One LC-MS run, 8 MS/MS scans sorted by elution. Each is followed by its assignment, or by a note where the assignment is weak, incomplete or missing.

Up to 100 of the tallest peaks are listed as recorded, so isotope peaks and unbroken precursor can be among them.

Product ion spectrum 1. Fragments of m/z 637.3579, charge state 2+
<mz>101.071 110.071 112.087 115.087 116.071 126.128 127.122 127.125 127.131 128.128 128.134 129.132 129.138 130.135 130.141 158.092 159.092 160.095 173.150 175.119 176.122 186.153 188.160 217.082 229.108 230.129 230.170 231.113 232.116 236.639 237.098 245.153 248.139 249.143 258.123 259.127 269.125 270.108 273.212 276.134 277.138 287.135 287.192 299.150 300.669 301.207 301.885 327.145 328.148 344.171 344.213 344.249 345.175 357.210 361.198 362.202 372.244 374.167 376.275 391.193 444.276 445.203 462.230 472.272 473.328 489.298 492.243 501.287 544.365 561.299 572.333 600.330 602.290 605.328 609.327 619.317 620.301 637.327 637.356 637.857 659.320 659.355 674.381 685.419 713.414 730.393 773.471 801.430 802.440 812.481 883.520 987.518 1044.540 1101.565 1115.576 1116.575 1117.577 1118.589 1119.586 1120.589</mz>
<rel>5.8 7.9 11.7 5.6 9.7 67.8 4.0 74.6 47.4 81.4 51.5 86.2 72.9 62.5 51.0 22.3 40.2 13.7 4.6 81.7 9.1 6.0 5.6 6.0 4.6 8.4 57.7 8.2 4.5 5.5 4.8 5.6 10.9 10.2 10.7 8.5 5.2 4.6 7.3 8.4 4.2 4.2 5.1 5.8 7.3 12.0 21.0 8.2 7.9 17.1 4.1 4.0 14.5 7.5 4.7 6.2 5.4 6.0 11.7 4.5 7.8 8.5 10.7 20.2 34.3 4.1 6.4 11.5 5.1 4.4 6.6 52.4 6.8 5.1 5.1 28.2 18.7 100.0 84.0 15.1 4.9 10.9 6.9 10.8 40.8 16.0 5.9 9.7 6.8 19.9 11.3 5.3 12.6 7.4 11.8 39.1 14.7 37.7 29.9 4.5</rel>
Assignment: [TMT6plex]-GGQQLVASER
Probability correct: 99%
Other contenders: none close
Interpreted peaks: 101.071 immonium Q, 112.087 immonium R-NH3, 126.128 reporter, 127.122 reporter, 127.125 reporter, 127.131 reporter, 128.128 reporter, 128.134 reporter, 129.132 reporter, 129.138 reporter, 130.135 reporter, 130.141 reporter, 158.092 y1-NH3, 175.119 y1, 176.122 y1+i, 230.170 cleaved tag, 287.135 y2-NH3, 287.192 b1, 344.213 b2, 374.167 y3-NH3, 391.193 y3, 444.276 a3, 445.203 y4-NH3, 462.230 y4, 472.272 b3, 561.299 y5, 572.333 a4, 600.330 b4, 637.356 prec^2, 637.857 prec^2+i, 674.381 y6, 685.419 a5, 713.414 b5, 812.481 b6, 883.520 b7, 987.518 y9

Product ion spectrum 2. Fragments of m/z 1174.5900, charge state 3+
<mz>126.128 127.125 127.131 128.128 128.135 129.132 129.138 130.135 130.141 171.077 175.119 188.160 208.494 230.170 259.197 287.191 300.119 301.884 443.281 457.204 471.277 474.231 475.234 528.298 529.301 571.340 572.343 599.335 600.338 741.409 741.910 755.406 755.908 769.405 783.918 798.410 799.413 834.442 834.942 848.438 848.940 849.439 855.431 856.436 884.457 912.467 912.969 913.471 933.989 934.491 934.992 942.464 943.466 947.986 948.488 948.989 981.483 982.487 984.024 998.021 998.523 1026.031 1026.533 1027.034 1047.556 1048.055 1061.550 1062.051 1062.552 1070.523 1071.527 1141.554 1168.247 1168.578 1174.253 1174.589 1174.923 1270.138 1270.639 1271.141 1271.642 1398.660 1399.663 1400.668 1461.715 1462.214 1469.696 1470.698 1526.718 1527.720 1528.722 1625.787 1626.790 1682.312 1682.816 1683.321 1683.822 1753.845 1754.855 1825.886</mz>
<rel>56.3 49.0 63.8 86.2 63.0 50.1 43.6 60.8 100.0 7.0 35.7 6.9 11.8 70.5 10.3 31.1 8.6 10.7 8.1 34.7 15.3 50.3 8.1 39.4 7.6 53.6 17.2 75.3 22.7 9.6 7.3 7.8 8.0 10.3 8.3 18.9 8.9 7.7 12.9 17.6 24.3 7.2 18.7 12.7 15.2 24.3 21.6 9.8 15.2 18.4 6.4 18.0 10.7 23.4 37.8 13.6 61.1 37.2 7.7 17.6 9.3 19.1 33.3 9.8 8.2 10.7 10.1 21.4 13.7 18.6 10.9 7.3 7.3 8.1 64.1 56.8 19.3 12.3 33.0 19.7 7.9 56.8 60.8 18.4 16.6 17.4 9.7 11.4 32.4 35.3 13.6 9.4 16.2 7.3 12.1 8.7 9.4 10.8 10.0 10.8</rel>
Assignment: unidentified

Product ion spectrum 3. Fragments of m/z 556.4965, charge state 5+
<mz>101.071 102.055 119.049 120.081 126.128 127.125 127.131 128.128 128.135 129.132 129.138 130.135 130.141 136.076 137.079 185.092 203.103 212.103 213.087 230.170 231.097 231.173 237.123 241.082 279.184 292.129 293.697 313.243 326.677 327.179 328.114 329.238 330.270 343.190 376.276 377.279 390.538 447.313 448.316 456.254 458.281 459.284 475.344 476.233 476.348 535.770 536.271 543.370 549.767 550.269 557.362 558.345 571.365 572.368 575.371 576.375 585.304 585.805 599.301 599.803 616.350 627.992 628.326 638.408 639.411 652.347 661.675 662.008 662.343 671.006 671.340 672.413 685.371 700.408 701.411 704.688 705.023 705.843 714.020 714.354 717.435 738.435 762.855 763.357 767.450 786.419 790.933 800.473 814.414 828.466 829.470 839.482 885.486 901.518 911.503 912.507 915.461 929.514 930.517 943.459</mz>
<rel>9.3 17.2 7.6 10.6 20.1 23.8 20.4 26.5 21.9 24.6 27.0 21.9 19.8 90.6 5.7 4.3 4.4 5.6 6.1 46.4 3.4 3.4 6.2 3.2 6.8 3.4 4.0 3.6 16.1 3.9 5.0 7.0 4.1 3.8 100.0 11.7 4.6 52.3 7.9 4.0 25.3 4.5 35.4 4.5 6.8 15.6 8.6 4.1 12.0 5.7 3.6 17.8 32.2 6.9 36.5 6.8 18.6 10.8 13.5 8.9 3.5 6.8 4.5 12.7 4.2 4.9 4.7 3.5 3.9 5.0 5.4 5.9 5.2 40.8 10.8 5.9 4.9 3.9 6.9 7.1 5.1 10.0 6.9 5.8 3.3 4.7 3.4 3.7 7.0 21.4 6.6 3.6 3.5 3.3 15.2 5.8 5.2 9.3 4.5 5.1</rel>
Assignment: no peptide assigned

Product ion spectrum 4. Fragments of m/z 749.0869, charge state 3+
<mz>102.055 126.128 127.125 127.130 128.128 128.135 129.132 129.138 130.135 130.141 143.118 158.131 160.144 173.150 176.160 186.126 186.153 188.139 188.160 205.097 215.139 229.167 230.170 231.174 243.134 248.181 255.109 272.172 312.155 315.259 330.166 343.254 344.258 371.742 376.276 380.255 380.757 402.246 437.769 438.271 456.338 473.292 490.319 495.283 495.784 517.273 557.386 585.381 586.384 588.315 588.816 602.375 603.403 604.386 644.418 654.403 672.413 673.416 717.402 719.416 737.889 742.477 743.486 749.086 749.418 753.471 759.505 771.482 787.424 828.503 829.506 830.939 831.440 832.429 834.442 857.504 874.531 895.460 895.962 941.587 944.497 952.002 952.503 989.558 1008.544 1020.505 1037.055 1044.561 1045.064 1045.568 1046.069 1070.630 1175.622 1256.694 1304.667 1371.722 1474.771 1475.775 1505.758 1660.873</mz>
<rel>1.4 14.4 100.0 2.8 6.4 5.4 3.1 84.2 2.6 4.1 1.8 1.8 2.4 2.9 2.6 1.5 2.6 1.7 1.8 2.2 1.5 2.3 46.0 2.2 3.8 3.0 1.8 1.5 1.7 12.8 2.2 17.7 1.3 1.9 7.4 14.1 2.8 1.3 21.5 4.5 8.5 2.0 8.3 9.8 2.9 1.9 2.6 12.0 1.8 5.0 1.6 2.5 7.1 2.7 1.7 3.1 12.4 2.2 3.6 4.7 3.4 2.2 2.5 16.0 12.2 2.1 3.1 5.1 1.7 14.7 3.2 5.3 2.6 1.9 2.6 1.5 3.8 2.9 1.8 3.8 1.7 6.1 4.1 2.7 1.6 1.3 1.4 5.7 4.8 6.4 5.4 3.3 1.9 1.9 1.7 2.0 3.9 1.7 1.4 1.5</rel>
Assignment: [TMT6plex]-LLESPC[Carbamidomethyl]SAIK[TMT6plex]QEQQR
Probability correct: 40%
Other contenders: something unlisted (confidence 60%)
Interpreted peaks: 102.055 immonium E, 126.128 reporter, 127.125 reporter, 127.130 reporter, 128.128 reporter, 128.135 reporter, 129.132 reporter, 129.138 reporter, 130.135 reporter, 130.141 reporter, 230.170 cleaved tag, 231.174 cleaved tag+i, 312.155 int. LES-H2O, 315.259 a1, 330.166 int. LES, 343.254 b1, 344.258 b1+i, 456.338 b2, 557.386 a3, 585.381 b3, 586.384 b3+i, 644.418 a4, 654.403 b4-H2O, 672.413 b4, 673.416 b4+i, 749.086 prec^3, 749.418 prec^3+i, 787.424 y11^2, 830.939 y12^2, 831.440 y12^2+i, 895.460 y13^2, 895.962 y13^2+i, 952.002 y14^2, 952.503 y14^2+i, 1660.873 y12

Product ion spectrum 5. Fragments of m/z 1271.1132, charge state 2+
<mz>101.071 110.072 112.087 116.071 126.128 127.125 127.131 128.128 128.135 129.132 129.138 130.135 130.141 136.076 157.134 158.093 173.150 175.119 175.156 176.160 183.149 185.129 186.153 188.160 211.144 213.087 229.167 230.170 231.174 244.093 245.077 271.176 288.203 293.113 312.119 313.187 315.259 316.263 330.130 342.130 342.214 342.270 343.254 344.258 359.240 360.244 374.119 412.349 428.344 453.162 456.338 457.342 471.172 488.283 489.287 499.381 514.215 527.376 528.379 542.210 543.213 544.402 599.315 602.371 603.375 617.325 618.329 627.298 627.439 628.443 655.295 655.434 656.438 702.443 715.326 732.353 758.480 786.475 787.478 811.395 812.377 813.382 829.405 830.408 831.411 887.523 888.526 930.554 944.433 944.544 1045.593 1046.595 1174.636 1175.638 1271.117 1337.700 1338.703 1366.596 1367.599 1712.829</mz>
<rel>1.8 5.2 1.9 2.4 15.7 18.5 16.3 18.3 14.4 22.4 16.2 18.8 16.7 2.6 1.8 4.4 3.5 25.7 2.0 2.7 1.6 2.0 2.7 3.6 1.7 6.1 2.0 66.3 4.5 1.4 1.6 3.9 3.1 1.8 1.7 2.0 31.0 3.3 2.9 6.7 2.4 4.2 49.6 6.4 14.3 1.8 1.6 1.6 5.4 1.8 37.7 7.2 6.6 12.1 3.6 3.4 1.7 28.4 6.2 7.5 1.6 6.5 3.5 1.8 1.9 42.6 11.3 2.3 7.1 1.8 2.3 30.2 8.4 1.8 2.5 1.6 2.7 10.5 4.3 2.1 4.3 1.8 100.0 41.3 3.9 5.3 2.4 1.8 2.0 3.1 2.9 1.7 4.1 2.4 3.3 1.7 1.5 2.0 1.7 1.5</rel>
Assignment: no peptide assigned

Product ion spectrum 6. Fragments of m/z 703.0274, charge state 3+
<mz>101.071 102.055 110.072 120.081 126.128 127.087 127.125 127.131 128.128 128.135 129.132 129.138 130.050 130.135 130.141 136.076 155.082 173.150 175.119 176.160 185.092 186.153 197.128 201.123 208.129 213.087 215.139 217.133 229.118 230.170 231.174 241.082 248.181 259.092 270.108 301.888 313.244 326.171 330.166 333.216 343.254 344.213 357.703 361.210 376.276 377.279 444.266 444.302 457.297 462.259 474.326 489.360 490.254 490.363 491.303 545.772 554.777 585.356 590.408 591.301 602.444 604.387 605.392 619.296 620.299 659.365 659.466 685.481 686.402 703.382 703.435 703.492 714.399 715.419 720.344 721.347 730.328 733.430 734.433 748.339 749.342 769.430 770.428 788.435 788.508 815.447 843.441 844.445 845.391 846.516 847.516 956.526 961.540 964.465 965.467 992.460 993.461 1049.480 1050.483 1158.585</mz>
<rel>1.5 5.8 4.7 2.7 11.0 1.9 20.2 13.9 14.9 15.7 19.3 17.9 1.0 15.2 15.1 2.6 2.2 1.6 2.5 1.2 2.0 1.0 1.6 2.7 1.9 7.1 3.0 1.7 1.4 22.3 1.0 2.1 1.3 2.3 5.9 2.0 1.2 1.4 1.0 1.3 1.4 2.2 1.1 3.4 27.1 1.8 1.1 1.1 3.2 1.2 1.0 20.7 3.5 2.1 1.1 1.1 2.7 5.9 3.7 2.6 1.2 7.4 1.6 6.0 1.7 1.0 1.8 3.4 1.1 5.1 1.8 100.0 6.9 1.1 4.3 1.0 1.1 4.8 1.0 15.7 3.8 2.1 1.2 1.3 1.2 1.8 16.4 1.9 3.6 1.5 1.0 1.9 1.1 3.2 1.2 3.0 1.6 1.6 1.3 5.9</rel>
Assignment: [TMT6plex]-MEEEPFGPDLEDLK[TMT6plex]
Probability correct: 99%
Other contenders: none close
Interpreted peaks: 102.055 immonium E, 120.081 immonium F, 126.128 reporter, 127.125 reporter, 127.131 reporter, 128.128 reporter, 128.135 reporter, 129.132 reporter, 129.138 reporter, 130.135 reporter, 130.141 reporter, 230.170 cleaved tag, 231.174 cleaved tag+i, 270.108 int. GPD, 326.171 int. PDL, 333.216 a1, 361.210 b1, 376.276 y1, 377.279 y1+i, 462.259 a2, 489.360 y2, 490.254 b2, 490.363 y2+i, 591.301 a3, 604.387 y3, 605.392 y3+i, 619.296 b3, 620.299 b3+i, 715.419 y4-H2O, 720.344 a4, 721.347 a4+i, 730.328 b4-H2O, 733.430 y4, 734.433 y4+i, 748.339 b4, 749.342 b4+i, 845.391 b5, 846.516 y5, 847.516 y5+i, 961.540 y6, 964.465 a6, 965.467 a6+i, 992.460 b6, 993.461 b6+i, 1049.480 b7, 1050.483 b7+i

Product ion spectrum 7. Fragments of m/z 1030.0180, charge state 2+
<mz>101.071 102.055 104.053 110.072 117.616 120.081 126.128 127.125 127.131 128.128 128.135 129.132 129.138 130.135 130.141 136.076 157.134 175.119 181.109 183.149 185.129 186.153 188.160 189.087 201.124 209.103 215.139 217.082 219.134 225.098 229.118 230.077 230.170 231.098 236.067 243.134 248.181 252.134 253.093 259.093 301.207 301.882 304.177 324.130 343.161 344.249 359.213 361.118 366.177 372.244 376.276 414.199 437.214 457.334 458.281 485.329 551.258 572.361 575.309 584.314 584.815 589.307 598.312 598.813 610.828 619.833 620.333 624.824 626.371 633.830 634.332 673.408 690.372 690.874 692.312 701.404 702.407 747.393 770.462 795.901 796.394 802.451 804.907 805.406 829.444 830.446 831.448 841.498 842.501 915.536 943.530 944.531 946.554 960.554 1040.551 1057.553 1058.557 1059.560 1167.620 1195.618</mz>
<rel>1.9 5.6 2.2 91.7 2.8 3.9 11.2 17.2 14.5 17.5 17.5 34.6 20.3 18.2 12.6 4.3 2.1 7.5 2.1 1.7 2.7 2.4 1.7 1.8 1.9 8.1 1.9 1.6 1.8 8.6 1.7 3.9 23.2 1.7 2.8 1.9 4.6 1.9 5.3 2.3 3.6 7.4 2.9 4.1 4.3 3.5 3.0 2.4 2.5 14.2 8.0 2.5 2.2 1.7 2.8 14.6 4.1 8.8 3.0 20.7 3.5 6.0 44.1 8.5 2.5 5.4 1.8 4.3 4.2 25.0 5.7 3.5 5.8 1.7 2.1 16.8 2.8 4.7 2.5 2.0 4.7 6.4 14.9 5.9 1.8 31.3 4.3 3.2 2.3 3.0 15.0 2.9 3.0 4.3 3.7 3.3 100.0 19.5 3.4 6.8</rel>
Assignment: unknown

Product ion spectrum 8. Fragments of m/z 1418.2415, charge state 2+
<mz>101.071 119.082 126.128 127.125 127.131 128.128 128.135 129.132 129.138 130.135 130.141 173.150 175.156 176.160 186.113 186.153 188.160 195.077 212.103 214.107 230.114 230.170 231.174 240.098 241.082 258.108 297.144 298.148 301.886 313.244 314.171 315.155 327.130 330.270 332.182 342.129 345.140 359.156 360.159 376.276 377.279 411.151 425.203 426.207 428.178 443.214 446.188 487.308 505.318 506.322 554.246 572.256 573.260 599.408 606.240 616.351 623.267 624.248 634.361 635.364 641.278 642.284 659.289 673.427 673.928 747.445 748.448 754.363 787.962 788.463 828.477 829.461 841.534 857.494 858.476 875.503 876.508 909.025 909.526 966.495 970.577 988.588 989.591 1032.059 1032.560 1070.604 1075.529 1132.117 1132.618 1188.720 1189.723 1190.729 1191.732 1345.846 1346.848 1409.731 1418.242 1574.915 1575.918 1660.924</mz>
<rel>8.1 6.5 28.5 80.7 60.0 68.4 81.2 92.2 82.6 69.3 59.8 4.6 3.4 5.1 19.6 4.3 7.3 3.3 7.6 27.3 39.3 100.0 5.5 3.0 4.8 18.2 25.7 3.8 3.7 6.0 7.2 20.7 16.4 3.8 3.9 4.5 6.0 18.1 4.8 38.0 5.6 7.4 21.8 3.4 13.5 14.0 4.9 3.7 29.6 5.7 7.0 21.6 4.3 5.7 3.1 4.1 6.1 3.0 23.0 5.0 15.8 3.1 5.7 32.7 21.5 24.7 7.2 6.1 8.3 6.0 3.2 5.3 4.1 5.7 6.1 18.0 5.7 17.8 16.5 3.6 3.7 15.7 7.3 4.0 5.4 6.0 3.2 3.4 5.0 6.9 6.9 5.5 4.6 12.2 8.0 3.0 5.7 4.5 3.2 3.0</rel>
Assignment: no reliable match

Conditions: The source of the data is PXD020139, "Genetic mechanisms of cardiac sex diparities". Species of origin: Mus musculus. Experimental condition: material: heart; mixed conditions: sexes and strains or genotypes in one TMT set; fraction: 3. Peptides were generated by digestion with trypsin. Spectra from Q Exactive HF, fragmentation method HCD.